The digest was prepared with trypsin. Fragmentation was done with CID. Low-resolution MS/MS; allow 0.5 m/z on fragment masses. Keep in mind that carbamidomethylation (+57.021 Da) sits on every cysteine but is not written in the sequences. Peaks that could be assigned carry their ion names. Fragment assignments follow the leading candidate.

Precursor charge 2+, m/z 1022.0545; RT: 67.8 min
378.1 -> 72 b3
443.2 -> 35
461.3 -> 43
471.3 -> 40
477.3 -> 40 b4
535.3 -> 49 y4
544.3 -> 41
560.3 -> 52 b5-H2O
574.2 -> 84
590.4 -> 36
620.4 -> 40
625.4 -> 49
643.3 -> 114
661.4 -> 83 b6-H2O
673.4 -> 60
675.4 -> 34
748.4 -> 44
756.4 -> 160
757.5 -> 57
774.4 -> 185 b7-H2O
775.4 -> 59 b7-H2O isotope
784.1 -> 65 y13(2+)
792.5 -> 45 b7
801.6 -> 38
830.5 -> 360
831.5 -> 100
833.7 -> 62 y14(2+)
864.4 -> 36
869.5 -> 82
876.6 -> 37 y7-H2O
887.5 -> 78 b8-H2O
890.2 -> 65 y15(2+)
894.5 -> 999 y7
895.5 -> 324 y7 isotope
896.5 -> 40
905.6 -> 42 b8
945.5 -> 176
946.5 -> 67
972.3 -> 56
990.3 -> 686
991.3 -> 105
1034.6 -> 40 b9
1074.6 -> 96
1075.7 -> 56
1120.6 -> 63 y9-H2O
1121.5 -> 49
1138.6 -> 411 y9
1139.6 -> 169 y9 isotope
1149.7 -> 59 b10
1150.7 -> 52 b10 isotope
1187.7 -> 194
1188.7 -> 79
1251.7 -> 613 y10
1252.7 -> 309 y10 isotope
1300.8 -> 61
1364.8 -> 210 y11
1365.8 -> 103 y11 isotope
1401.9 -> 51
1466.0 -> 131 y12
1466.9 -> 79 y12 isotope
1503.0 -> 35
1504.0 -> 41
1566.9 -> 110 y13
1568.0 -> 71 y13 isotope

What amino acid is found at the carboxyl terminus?
That is lysine (K).

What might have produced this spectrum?
1. TYIVTTILEDPYVM[+15.9949]LKK, 99%

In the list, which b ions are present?
b3, b4, b7, b8, b9 and b10.